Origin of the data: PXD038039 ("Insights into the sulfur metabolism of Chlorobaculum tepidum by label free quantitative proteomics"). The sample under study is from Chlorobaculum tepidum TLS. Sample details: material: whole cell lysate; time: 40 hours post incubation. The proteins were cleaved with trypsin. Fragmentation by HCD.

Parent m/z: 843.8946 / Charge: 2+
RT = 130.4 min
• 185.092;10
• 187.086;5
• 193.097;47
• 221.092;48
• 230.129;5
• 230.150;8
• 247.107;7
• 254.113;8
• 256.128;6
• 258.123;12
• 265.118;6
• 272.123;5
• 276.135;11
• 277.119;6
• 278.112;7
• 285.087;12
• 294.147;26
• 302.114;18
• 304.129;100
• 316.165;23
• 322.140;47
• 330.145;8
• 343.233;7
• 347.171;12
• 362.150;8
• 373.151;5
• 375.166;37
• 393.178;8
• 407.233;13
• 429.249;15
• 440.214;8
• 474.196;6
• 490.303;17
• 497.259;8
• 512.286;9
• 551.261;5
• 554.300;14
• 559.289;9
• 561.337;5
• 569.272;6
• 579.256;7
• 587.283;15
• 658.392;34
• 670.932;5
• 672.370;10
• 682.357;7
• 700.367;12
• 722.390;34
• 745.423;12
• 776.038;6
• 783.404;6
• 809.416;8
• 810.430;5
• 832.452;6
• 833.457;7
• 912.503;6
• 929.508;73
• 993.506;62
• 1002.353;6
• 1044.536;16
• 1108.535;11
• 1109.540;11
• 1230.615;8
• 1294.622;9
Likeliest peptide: GYTAWDPSSPAFLM[Oxidation]K, probability 0.99
PTMs: oxidation on M14 | Molecular formula: C78H111N17O23S | Share of listed intensity explained: 84% | Bonds covered: 10 of 14 | Protein's organism: Chlorobaculum tepidum | Order not shown by the fragments: G1-Y2, P7-S8, P10-A11, M14-K15
Annotated peaks: 185.092 is PS internal, 193.097 is a2, 221.092 is b2, 230.129 is AW-CO internal, 230.150 is y2-CH4SO, 247.107 is YT-H2O internal, 254.113 is PSS-H2O internal, 256.128 is SPA internal, 258.123 is AW internal, 265.118 is YT internal, 272.123 is PSS internal, 277.119 is y2-NH3, 294.147 is y2, 302.114 is WD internal, 304.129 is b3-H2O, 316.165 is PAF internal, 322.140 is b3, 343.233 is y3-CH4SO, 373.151 is AWD internal, 375.166 is b4-H2O, 393.178 is b4, 407.233 is y3, 429.249 is PAFL internal, 440.214 is y8-NH3^2, 474.196 is TAWD internal, 490.303 is y4-CH4SO, 497.259 is y9^2, 551.261 is a5, 554.300 is y4, 561.337 is y5-CH4SO, 579.256 is b5, 587.283 is PSSPAF internal, 658.392 is y6-CH4SO, 722.390 is y6, 745.423 is y7-CH4SO, 809.416 is y7, 832.452 is y8-CH4SO, 929.508 is y9-CH4SO, 993.506 is y9, 1044.536 is y10-CH4SO, 1108.535 is y10, 1109.540 is y10 M+1, 1230.615 is y11-CH4SO, 1294.622 is y11